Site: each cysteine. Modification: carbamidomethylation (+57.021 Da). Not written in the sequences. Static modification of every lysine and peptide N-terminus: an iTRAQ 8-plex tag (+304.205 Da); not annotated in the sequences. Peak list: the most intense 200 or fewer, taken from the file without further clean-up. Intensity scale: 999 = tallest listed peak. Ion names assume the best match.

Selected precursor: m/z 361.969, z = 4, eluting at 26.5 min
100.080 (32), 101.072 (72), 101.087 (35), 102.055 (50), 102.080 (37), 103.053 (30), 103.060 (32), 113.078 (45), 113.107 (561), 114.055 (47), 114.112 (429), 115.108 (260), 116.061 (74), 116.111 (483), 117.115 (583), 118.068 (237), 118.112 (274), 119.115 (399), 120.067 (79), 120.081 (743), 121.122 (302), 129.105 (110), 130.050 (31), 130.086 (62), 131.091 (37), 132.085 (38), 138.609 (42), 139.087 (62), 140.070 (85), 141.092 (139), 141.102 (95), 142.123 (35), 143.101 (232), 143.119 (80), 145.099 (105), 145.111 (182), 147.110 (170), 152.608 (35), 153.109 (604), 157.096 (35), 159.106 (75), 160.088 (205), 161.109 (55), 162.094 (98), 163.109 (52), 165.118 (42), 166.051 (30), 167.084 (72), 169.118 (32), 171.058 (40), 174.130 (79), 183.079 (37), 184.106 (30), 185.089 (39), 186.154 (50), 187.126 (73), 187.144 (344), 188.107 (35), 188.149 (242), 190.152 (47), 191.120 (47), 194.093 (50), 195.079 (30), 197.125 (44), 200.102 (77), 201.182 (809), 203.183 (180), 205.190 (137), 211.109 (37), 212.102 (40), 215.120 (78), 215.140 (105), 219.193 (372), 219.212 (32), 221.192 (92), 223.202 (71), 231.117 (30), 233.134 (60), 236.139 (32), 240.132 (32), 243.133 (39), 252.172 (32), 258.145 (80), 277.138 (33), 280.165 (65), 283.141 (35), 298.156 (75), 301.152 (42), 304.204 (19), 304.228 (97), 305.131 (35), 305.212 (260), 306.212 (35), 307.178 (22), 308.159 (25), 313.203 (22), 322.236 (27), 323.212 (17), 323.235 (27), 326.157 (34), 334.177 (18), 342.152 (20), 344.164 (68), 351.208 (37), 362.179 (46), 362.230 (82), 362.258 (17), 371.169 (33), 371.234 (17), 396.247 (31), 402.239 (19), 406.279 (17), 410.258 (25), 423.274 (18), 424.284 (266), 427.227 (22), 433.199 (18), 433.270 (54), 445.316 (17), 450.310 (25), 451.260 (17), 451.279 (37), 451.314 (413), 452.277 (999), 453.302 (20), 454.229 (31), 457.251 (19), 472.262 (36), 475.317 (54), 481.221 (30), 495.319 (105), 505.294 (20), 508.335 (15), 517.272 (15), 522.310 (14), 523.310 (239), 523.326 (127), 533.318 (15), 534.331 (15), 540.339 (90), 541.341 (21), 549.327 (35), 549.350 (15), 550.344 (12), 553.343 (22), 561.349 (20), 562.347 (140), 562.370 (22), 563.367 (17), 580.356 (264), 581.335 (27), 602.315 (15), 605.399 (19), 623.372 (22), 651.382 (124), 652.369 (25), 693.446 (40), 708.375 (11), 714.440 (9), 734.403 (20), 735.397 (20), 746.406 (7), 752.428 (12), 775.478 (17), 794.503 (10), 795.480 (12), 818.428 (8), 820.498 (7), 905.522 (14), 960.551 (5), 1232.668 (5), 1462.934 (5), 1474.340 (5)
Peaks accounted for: 101.072: Imm-Q, 102.055: Imm-E, 113.107: tag reporter, 114.112: tag reporter, 115.108: tag reporter, 116.111: tag reporter, 117.115: tag reporter, 118.112: tag reporter, 119.115: tag reporter, 121.122: tag reporter, 283.141: internal AQT-H2O, 301.152: internal AQT, 305.212: whole tag, 306.212: whole tag M+1, 424.284: a1, 451.314: y1, 452.277: b1, 495.319: a2, 523.326: b2, 562.347: y2-H2O, 580.356: y2, 623.372: a3, 651.382: b3, 693.446: y3, 734.403: b4-H2O, 752.428: b4, 794.503: y4, 905.522: y5-NH3
Likeliest peptide: FAQTLEK, secure
Elemental formula: C52[13C]14H109N15[15N]2O18
Intensity explained: 39%
Taxon: Mus musculus
Order taken from the database: none

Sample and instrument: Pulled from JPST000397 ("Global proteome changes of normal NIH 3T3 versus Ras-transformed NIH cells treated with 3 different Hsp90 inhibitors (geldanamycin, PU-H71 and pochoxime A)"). Biological source: Mus musculus. Recorded for this sample: material: cultured fibroblast cells; time: 24 h treatment; medium: DMEM with 10% fetal bovine serum; mixed in run: normal NIH-3T3 and Ras-transformed NIH-3T3 cells treated with vehicle (DMSO), geldanamycin, PU-H71 or pochoxime A. The proteins underwent trypsin digestion. Instrument = TripleTOF 5600.